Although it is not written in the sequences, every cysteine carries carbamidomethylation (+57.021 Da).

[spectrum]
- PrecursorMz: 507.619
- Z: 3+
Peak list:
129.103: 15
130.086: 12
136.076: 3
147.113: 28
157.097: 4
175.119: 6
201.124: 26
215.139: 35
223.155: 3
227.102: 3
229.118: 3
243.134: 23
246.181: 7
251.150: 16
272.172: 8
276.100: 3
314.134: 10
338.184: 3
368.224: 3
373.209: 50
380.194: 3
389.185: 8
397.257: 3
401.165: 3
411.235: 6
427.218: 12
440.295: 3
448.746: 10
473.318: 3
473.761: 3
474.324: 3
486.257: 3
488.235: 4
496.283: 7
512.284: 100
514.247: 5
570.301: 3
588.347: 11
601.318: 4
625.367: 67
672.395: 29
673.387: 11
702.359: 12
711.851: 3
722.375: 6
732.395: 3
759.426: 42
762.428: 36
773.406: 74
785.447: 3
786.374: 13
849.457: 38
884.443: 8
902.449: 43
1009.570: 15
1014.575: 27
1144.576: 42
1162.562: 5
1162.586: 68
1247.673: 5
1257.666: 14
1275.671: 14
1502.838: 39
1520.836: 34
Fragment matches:
mz,ion
147.11,y1 +K
246.18,y2 +V
672.40,y6
759.43,y7 +S
448.75,y8^2 +H
1009.57,y9 +L
397.26,b3 +(+27.99)-RVI
512.28,b4 +D
625.37,b5 +L
762.43,b6 +H
849.46,b7 +S
473.76,b8^2 +P
1162.59,b10 +SE
1275.67,b11 +I
129.10,y1-H2O
130.09,y1-NH3
496.28,y9-H2O^2
1144.58,b10-H2O
1257.67,b11-H2O
1247.67,a11
1520.84,precursor
201.12,int. ID-CO
215.14,int. EI-CO
223.16,int. LH-CO
229.12,int. ID
243.13,int. EI
251.15,int. LH
314.13,int. PSE
338.18,int. LHS
401.17,int. SPSE
427.22,int. PSEI
Top hit: (+27.99)-RVIDLHSPSEIVK (prob. 85%); or something else (prob. 15%)
Modified residues: formylation on the N-terminus | Molecular formula: C67H113N19O21 | Calculated mass: 1519.8358 Da | Explained intensity: 65% | Bond coverage: 9 of 12 | Precursor neutral mass: 1519.835 Da | Order not fixed by the main ion series: R1-I3, S9-E10

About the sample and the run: Species listed for the study: Spodoptera frugiperda and Trichoplusia ni. Conditions of this sample: strain: High Five; material: cells; extract: tryptic peptides, high pH reversed-phase prefractionated; method: MaxQuant Andromeda peak list, HCD FTMS. The sample was digested using trypsin. Fragments with a clear isotope pattern were recalculated as singly charged ions.